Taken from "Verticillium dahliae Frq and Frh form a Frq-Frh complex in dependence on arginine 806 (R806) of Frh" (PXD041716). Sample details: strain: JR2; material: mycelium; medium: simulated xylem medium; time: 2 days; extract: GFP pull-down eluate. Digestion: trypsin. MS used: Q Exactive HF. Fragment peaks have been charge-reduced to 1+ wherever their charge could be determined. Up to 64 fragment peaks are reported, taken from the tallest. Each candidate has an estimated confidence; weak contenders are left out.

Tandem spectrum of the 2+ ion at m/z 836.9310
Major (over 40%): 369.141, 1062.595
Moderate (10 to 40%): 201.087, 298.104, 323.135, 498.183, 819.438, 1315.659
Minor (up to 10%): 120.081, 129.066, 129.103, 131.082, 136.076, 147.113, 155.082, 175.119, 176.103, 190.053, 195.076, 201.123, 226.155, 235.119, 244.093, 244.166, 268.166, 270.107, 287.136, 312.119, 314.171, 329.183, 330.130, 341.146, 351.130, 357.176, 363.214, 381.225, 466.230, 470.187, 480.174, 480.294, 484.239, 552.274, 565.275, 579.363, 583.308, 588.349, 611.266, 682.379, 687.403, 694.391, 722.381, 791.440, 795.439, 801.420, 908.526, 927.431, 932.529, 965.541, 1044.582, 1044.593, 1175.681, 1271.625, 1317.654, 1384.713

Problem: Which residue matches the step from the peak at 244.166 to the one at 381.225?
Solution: The difference is 137.059, which corresponds to histidine (H), residue mass 137.059.

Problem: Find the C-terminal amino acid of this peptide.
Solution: Lysine (K).

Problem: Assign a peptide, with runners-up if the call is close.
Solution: [Gln->pyro-Glu]-QGEAELPGLTDVVHPK, probability 99%

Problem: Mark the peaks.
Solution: 129.103 y1-18, 147.113 y1, 155.082 internal PG, 201.087 internal EA, 226.155 y2-18, 235.119 internal HP, 244.166 y2, 268.166 internal LPG, 270.107 a3, 298.104 b3, 312.119 internal EAE-18, 314.171 internal AEL, 330.130 internal EAE, 341.146 a4, 351.130 b4-18, 363.214 y3-18, 369.141 b4, 381.225 y3, 470.187 a5, 480.174 b5-18, 480.294 y4, 484.239 internal PGLTD, 498.183 b5, 579.363 y5, 583.308 internal PGLTDV, 588.349 y11^2, 611.266 b6, 694.391 y6, 795.439 y7, 908.526 y8, 965.541 y9, 1044.582 y10-18, 1062.595 y10, 1175.681 y11

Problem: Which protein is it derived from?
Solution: 40S ribosomal protein S6 (BJF96_g298, A0A366NXJ3), residues 116 to 131.

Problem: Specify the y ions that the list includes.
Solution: y1, y2, y3, y4, y5, y6, y7, y8, y9, y10 and y11.

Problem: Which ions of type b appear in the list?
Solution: b3, b4, b5 and b6.

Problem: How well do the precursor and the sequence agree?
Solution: m/z (calc) = 836.9307; error = +0.4 ppm.